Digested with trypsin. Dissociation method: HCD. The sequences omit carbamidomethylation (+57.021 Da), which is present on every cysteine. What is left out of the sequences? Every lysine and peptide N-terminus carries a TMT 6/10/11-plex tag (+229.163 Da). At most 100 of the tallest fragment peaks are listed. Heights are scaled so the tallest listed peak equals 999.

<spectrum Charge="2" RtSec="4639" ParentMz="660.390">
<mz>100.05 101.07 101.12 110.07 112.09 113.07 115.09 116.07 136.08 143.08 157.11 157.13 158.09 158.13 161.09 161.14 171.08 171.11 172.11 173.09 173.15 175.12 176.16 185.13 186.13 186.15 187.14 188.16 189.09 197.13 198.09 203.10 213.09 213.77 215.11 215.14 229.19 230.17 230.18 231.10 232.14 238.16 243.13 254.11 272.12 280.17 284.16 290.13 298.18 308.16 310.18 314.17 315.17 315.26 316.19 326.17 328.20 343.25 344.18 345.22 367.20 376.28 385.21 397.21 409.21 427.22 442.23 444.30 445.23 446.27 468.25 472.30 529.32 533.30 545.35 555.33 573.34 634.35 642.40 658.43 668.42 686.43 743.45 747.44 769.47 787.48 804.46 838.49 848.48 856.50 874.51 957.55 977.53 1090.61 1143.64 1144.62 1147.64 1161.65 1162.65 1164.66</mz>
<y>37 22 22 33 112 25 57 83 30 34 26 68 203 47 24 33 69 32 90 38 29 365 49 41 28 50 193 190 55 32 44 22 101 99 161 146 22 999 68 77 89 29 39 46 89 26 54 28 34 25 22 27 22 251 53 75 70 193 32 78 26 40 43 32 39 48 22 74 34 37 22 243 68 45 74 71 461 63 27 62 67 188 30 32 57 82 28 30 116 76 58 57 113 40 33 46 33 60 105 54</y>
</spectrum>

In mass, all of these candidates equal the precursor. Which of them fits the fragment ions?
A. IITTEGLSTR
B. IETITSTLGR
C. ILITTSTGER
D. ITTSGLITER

B (IETITSTLGR). b and y ions matched to peaks: 6 for A, 15 for B, 3 for C and 6 for D.

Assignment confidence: 99%
Peak annotations: [(112.09, "immonium R-17"), (157.11, "y1-18"), (158.09, "y1-17"), (161.09, "int. TS-28"), (171.08, "int. TS-18"), (171.11, "int. LG"), (175.12, "y1"), (187.14, "int. TI-28"), (189.09, "int. TS"), (197.13, "int. TI-18"), (203.10, "int. ET-28"), (213.09, "int. ET-18"), (215.11, "y2-17"), (215.14, "int. TI"), (230.17, "tag ion"), (231.10, "int. ET"), (232.14, "y2"), (272.12, "int. TST-18"), (290.13, "int. TST"), (298.18, "int. TIT-18"), (315.26, "a1"), (316.19, "int. TIT"), (326.17, "int. ETI-18"), (328.20, "y3-17"), (343.25, "b1"), (344.18, "int. ETI"), (345.22, "y3"), (444.30, "a2"), (445.23, "int. ETIT"), (446.27, "y4"), (472.30, "b2"), (533.30, "y5"), (545.35, "a3"), (555.33, "b3-18"), (573.34, "b3"), (634.35, "y6"), (658.43, "a4"), (668.42, "b4-18"), (686.43, "b4"), (747.44, "y7"), (769.47, "b5-18"), (787.48, "b5"), (848.48, "y8"), (856.50, "b6-18"), (874.51, "b6"), (957.55, "b7-18"), (977.53, "y9")]